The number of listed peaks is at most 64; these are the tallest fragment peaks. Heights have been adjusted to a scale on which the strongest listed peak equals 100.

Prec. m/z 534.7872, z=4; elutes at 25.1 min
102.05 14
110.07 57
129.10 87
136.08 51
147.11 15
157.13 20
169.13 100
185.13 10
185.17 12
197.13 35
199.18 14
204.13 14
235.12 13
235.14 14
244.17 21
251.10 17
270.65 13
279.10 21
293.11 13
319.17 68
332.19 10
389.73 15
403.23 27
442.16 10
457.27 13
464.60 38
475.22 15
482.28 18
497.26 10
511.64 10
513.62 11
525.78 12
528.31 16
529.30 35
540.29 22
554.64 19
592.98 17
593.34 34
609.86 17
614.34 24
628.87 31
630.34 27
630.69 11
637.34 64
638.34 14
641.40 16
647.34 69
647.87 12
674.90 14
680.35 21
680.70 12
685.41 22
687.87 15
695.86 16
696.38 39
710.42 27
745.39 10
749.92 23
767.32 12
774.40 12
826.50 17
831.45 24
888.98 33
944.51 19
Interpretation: PVYDYELAKLAVHPHAQGK
Match confidence: 99%
Could also be: n/a
Modifications: none
Elemental formula: C99H150N26O27
Calculated monoisotopic mass: 2135.1164 Da
Mass error: +1.6 ppm
Protein match: Transcriptional regulator, MarR family with acetyltransferase activity (Amuc_0834, B2UQD2)
Location: 235-253
Neutral mass: 2135.120 Da
Order not shown by the fragments: A11-V12
Marked peaks:
102.05 14 immonium E
110.07 57 immonium H
129.10 87 y1-H2O+
136.08 51 immonium Y
147.11 15 y1+
157.13 20 int(LA-CO)
169.13 100 a2+
185.13 10 int(LA)
185.17 12 ?
197.13 35 b2+
199.18 14 ?
204.13 14 y2+
235.12 13 int(HP)
235.14 14 ?
244.17 21 ?
251.10 17 int(YD-CO)
270.65 13 y5++
279.10 21 int(YD)
293.11 13 int(YE)
319.17 68 y6++
332.19 10 y3+
389.73 15 ?
403.23 27 y4+
442.16 10 int(YDY)
457.27 13 y13+++
464.60 38 ?
475.22 15 b4+
482.28 18 ?
497.26 10 ?
511.64 10 ?
513.62 11 ?
525.78 12 ?
528.31 16 ?
529.30 35 y10++
540.29 22 y5+
554.64 19 y15+++
592.98 17 y16+++
593.34 34 y11++
609.86 17 ?
614.34 24 ?
628.87 31 y12++
630.34 27 ?
630.69 11 ?
637.34 64 y6+
638.34 14 ?
641.40 16 ?
647.34 69 y17+++
647.87 12 ?
674.90 14 ?
680.35 21 y18+++
680.70 12 ?
685.41 22 y13++
687.87 15 ?
695.86 16 ?
696.38 39 ?
710.42 27 ?
745.39 10 ?
749.92 23 y14++
767.32 12 b6+
774.40 12 y7+
826.50 17 ?
831.45 24 y15++
888.98 33 y16++
944.51 19 y9+

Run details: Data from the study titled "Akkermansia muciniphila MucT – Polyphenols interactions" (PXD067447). The specimen is from Akkermansia muciniphila ATCC BAA-835. Enzyme used for proteolysis: trypsin. Mass spectrometer Orbitrap Exploris 480, fragmentation HCD.